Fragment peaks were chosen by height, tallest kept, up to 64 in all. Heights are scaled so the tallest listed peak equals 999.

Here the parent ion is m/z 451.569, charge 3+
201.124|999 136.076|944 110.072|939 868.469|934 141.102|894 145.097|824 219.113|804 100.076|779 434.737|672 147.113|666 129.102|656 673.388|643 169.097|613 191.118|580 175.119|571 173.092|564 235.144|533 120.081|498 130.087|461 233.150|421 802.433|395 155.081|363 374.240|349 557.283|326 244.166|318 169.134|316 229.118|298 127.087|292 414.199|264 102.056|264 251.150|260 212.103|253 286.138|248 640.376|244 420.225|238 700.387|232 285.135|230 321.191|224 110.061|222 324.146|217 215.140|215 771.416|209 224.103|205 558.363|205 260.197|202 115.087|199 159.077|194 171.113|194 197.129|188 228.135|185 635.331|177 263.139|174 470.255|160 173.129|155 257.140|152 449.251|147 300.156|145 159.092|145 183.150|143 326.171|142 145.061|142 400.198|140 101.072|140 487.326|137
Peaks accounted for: 147.113 = y1, 420.225 = y3, 557.283 = y4, 771.416 = y6, 868.469 = y7, 434.737 = y7²⁺, 470.255 = y8²⁺, 173.092 = b2, 414.199 = b5, 129.102 = y1-H2O, 130.087 = y1-NH3, 155.081 = b2-H2O, 212.103 = b3-H2O, 145.097 = a2, 449.251 = internal PTIH, 635.331 = internal PTIHW, 110.072 = imm H, 159.092 = imm W
Proposed sequence: ATGSPAPTIHWSK, probability 99%
Mods: none
Chemical formula: C61H93N17O18
Calculated mass: 1351.6884 Da
Explained intensity: 34%
Backbone bonds with an ion: 7 of 12
From protein: Basement membrane-specific heparan sulfate proteoglycan core protein (HSPG2, P98160)
Termini: one end was not made by the enzyme
Order not shown by the fragments: A1-T2, G3-P5, T8-I9, W11-S12

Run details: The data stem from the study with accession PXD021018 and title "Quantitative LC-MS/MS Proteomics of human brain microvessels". The analysed material came from Homo sapiens. Experimental condition: material: brain microvessels; extract: tryptic peptides (FASP). The protease here was trypsin. The measurements used Q Exactive HF as the mass spectrometer and HCD for fragmentation.